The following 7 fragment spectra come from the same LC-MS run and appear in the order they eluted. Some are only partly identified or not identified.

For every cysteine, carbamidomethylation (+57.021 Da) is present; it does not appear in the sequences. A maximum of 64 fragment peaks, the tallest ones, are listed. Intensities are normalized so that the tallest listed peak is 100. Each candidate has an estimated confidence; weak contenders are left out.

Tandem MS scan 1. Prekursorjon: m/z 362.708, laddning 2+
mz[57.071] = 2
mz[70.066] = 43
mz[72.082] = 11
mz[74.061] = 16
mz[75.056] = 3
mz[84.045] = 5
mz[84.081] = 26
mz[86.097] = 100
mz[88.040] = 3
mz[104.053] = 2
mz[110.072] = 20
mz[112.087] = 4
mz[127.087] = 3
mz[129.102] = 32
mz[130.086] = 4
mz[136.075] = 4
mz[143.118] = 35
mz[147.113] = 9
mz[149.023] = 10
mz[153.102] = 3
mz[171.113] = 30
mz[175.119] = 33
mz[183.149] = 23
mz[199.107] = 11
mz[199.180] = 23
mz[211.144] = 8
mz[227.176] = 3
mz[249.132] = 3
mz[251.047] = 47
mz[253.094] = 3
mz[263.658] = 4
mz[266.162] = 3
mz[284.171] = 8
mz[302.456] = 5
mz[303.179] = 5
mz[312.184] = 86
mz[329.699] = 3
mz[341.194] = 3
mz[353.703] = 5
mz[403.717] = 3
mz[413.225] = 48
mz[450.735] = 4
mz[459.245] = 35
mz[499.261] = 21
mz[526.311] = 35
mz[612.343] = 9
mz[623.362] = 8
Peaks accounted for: no assignments
Rank 1: unidentified

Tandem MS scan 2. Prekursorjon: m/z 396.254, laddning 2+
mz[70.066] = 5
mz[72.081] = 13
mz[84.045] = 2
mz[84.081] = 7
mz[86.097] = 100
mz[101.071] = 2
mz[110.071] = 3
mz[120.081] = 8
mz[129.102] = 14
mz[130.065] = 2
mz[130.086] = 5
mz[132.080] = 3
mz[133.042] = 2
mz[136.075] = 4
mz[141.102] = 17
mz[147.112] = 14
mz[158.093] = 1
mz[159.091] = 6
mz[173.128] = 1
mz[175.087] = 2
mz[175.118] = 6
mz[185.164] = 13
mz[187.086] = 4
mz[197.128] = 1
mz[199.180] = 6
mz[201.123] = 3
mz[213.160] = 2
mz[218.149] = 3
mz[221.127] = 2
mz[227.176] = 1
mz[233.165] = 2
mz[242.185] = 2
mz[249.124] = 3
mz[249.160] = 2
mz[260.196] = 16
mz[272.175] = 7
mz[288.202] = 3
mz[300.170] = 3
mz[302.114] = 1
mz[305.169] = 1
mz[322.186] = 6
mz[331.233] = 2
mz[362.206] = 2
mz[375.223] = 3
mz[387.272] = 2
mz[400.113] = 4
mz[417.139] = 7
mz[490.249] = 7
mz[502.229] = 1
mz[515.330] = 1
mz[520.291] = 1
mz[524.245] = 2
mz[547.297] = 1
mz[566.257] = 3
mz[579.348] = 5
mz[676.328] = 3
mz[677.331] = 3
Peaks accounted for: no assignments
Rank 1: unknown

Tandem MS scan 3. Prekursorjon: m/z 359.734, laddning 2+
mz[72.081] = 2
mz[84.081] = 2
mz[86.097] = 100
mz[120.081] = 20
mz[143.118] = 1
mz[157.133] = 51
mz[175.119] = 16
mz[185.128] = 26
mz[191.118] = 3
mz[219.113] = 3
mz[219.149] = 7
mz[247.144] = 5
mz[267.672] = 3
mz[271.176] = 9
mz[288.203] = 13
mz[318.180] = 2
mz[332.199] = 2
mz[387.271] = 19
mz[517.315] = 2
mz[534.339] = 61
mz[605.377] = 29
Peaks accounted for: no assignments
Rank 1: no reliable match

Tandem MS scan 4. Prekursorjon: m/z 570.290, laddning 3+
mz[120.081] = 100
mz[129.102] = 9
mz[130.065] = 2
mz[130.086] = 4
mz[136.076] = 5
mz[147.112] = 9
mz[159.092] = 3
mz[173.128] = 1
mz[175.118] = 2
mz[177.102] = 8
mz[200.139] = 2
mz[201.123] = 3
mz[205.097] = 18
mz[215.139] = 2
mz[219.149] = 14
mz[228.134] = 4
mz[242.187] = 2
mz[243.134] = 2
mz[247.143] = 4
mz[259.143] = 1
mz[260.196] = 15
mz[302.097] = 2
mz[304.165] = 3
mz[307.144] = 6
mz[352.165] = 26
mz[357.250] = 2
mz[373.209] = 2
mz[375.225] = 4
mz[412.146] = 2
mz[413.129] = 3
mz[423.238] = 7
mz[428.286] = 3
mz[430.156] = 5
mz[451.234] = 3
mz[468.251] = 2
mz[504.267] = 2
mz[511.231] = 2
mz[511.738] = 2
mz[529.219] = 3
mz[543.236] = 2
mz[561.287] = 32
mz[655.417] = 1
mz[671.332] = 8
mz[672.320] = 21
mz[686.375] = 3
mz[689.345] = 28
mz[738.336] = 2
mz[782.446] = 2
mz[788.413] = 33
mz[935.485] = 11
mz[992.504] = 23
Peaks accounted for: no assignments
Rank 1: not identified
A peptide near this m/z would explain some peaks: FGFVQGEDLK (2+, m/z 570.29): y1 147.112, b2 205.097, y2 260.196, b3 352.165, y3 375.225, b4 451.234, y4 504.267, y5 561.287, y6 689.345, y7 788.413, y8 935.485, y9 992.504

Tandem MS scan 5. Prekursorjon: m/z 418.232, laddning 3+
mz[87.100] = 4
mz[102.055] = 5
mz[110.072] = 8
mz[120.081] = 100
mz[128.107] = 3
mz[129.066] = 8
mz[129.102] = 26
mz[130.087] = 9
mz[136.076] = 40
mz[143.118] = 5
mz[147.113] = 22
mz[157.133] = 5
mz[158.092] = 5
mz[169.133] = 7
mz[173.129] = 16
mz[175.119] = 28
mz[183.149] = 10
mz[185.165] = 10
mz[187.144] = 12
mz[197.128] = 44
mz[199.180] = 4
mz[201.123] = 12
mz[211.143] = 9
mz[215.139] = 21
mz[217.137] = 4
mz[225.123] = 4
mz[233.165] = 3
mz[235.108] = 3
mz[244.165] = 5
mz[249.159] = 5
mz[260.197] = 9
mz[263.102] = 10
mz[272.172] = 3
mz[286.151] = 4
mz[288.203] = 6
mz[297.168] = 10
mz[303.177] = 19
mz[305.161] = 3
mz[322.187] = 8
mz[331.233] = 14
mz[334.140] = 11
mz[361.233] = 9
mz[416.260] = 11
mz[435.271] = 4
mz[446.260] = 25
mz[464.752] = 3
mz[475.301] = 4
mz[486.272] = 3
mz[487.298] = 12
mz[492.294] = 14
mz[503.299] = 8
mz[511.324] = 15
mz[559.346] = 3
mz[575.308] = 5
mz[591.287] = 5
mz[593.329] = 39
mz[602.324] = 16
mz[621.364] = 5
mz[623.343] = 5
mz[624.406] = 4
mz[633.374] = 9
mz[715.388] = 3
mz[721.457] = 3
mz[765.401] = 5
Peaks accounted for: no assignments
Rank 1: unassigned

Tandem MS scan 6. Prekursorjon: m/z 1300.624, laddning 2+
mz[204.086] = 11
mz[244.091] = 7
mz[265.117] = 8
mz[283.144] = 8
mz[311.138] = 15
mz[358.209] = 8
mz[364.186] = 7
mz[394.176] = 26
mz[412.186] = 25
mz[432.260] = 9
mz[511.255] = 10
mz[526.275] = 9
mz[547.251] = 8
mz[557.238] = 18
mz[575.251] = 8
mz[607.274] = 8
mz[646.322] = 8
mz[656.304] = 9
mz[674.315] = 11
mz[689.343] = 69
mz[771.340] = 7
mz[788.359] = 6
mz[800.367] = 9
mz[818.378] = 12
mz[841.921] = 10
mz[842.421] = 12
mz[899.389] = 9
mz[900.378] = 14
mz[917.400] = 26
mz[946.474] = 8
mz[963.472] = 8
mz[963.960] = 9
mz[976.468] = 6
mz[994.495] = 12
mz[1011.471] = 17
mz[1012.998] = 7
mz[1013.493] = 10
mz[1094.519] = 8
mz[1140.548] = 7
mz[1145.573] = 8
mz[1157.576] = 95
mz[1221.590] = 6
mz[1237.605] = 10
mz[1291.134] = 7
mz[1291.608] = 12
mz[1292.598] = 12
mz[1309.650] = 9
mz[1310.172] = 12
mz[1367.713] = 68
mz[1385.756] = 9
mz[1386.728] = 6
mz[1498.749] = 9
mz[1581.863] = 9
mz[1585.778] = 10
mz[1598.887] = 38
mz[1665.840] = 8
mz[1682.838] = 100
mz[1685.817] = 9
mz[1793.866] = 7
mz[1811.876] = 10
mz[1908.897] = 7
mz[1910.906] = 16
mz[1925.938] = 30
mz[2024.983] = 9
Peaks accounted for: no assignments
Rank 1: unidentified

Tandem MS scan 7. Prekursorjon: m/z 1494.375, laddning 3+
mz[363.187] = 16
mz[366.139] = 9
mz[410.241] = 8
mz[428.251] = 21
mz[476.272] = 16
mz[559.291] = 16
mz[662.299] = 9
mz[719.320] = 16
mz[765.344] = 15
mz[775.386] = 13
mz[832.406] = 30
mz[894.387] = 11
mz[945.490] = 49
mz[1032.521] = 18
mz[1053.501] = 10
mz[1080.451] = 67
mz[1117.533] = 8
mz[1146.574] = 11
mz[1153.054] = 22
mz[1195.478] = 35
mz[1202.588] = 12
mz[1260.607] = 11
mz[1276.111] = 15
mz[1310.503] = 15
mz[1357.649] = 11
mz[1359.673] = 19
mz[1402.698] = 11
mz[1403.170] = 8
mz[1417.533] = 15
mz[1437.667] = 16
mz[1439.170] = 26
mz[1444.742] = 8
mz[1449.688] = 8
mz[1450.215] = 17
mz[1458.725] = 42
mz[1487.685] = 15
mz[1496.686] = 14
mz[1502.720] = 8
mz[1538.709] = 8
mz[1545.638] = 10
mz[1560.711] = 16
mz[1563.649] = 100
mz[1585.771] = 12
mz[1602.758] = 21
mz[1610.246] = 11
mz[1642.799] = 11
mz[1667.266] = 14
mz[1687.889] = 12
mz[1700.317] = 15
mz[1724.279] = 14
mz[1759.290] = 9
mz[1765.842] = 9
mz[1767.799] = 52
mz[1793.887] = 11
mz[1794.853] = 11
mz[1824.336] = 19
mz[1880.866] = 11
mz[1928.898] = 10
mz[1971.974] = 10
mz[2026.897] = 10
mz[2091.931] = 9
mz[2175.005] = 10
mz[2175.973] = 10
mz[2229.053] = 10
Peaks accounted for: no assignments
Rank 1: unknown

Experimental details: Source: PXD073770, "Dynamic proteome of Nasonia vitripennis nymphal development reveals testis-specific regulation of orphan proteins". Sample species: Nasonia vitripennis. Proteomic profiling of heads, legs and testes of Nasonia vitripennis males across four successive pupal stages (white, red-eyed white, bicolor, black nymph), with a focus on testis differentiation. Each tissue and stage was sampled as three independent pools of 64 wasps. Peptides were generated by digestion with trypsin. Acquisition was done on Q Exactive HF.